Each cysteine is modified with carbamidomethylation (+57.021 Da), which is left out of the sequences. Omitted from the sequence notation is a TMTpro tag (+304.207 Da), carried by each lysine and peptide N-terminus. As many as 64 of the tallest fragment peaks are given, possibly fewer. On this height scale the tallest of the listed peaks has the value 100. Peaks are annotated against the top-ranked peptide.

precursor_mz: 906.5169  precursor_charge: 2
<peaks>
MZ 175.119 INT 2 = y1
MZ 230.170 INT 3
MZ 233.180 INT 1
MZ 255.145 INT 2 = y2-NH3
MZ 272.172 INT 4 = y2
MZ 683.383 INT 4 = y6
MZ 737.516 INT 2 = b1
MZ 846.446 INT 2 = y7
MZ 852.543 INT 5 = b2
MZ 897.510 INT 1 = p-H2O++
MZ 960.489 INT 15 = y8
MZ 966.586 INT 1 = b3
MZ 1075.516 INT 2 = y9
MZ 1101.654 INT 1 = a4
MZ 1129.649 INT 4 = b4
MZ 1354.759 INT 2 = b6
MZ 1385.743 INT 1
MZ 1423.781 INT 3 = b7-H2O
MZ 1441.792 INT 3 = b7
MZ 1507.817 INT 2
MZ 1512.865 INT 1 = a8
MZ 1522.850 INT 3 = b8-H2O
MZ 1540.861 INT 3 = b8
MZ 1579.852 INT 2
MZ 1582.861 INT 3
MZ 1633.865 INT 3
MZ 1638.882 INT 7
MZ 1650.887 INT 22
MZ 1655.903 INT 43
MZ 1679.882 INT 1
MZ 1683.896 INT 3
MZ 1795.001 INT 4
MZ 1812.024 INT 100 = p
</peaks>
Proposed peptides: {"KDNYPQSVPR": "99%"}
PTMs: only the fixed ones; Calculated mass: 1811.0187 Da; Error: +0.3 ppm; Explained intensity: 63%; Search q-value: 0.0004; Protein: Unconventional myosin-Ic (MYO1C, A0A9F2R652); Precursor neutral mass: 1811.019 Da

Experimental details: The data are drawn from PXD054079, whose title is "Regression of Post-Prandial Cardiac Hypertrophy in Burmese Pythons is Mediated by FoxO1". The sample is from Python bivittatus. The sample: material: heart ventricle tissue; mixed: pooled feeding timepoints (TMT multiplex). Proteolysis was carried out with trypsin. MS instrument: Q Exactive HF-X. Where isotope peaks gave a fragment's charge, it was converted to its singly charged m/z.